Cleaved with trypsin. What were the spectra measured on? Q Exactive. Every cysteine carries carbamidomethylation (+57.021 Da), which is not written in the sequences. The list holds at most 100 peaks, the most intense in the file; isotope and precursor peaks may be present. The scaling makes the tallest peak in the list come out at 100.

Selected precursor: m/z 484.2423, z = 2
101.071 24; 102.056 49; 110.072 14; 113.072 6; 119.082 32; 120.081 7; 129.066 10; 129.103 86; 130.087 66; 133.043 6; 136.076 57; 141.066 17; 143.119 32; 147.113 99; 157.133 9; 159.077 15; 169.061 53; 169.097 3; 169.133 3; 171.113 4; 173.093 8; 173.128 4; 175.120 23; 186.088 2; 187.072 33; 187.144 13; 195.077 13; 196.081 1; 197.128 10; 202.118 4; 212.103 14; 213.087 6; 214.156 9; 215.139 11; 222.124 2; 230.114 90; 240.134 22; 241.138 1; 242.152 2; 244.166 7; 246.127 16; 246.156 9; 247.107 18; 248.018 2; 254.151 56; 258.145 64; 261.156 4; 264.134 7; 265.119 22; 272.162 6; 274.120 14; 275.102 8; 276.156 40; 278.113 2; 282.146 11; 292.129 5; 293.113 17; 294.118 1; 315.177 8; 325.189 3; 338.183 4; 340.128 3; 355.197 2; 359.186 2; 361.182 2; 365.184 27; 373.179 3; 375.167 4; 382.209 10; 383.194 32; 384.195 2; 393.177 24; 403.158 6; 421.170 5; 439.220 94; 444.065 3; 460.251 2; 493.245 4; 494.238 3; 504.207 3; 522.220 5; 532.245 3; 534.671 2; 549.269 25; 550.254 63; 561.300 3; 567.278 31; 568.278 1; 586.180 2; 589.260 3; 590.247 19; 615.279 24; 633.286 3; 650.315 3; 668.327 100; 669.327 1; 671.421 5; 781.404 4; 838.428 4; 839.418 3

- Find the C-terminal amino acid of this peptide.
  Lysine [K].

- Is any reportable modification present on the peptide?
  No modifications to list.

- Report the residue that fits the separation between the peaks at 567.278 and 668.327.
  That is a gap of 101.049, so it matches threonine (T) (residue mass 101.048).

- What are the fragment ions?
  immonium Q 101.071, a1 102.056, y1-H2O 129.103, y1-NH3 130.087, immonium Y 136.076, internal-GI-CO 143.119, y1 147.113, a2 159.077, b2-H2O 169.061, internal-GI 171.113, b2 187.072, internal-IT-CO 187.144, internal-IT-H2O 197.128, internal-TQ-CO 202.118, internal-TQ-H2O 212.103, internal-IT 215.139, internal-TQ 230.114, y2-H2O 258.145, internal-QY-CO 264.134, internal-YE-CO 265.119, a3 272.162, internal-YE-H2O 275.102, y2 276.156, b3-H2O 282.146, internal-QY 292.129, internal-YE 293.113, internal-YE iso1 294.118, internal-TQY-H2O 375.167, b4-H2O 383.194, b4-H2O iso1 384.195, internal-TQY 393.177, internal-QYE 421.170, y3 439.220, internal-TQYE 522.220, y4-H2O 549.269, y4-NH3 550.254, y4 567.278, y4 iso1 568.278, y5-H2O 650.315, y5 668.327, y5 iso1 669.327, y6 781.404, y7 838.428

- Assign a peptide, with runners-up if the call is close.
  1. EGITQYEK (0.99)

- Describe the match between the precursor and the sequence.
  Taking 484.2402 as the calculated m/z, the error equals +4.4 ppm.

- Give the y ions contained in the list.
  y1, y2, y3, y4, y5, y6 and y7.

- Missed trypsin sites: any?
  No, none.